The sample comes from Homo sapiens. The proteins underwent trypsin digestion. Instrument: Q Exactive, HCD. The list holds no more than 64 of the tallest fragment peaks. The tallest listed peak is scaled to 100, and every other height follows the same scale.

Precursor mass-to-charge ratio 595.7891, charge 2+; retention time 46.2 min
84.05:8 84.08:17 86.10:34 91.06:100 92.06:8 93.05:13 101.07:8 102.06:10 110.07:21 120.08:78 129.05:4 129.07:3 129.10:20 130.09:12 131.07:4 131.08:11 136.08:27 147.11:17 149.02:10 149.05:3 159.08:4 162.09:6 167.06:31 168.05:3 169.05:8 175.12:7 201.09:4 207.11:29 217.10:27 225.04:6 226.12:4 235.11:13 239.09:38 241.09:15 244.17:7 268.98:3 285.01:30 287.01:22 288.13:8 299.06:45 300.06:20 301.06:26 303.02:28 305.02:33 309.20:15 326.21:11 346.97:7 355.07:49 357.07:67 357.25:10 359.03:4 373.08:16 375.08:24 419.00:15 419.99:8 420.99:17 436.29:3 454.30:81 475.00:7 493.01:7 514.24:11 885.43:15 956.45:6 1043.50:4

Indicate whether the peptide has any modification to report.
Modifications to report: none.

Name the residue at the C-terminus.
Residue: lysine (K).

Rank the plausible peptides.
FSAGGDSDPPLK
Estimated confidence: 0.99
Alternative assignments: none in contention

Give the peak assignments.
454.30 -> y4, 120.08 -> imm(F), 86.10 -> imm(L/I), 207.11 -> a2, 217.10 -> b2-H2O, 129.10 -> y1-H2O, 147.11 -> y1, 84.08 -> imm(K-NH3), 885.43 -> y9, 235.11 -> b2, 130.09 -> y1-NH3, 357.25 -> y3, 288.13 -> b3-H2O, 1043.50 -> y11, 436.29 -> y4-H2O

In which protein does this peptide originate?
Zinc finger CCCH domain-containing protein 11A (ZC3H11A, O75152), residues 289 to 300.

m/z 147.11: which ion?
Identity of m/z 147.11: y1 - the last residue (K), charge 1+.

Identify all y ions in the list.
y1, y3, y4, y9 and y11.

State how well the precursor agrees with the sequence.
The m/z should be 595.7880 in theory, so the error is +1.8 ppm.